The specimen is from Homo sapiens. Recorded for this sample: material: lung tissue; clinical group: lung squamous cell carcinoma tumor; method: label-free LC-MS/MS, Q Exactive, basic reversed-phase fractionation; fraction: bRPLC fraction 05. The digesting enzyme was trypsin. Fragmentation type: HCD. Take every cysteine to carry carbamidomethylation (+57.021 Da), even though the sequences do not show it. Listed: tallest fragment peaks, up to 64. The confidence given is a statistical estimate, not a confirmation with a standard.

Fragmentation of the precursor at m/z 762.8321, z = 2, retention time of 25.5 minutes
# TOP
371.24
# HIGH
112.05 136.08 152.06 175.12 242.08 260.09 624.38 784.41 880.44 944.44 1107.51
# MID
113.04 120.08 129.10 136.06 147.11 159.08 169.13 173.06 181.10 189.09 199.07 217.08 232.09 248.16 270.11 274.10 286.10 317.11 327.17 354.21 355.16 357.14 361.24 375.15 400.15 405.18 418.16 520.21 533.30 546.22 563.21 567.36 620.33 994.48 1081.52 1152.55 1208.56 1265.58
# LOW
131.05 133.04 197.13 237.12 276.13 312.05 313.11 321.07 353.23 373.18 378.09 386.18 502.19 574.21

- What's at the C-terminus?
  That is arginine (R).

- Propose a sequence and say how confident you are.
  (carb)-SEGTYCCGPVPVR
Match confidence: 0.99

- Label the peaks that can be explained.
  * 131.05 = b1
* 133.04 = immonium C(cam)
* 136.08 = immonium Y
* 159.08 = int. GT
* 169.13 = int. PV-CO
* 175.12 = y1
* 197.13 = int. PV
* 232.09 = a2
* 242.08 = b2-H2O
* 260.09 = b2
* 317.11 = b3
* 321.07 = int. CC
* 353.23 = y3-H2O
* 354.21 = y3-NH3
* 371.24 = y3
* 378.09 = int. CCG
* 400.15 = b4-H2O
* 418.16 = b4
* 563.21 = b5-H2O
* 567.36 = y5
* 624.38 = y6
* 784.41 = y7
* 944.44 = y8
* 1107.51 = y9
* 1208.56 = y10
* 1265.58 = y11

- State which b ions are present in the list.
  b1, b2, b3 and b4.

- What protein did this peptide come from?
  Protein-glutamine gamma-glutamyltransferase 2 (TGM2, P21980), residues 365 to 377.

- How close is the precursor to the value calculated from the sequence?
  Computed m/z 762.8321, giving 0.0 ppm error.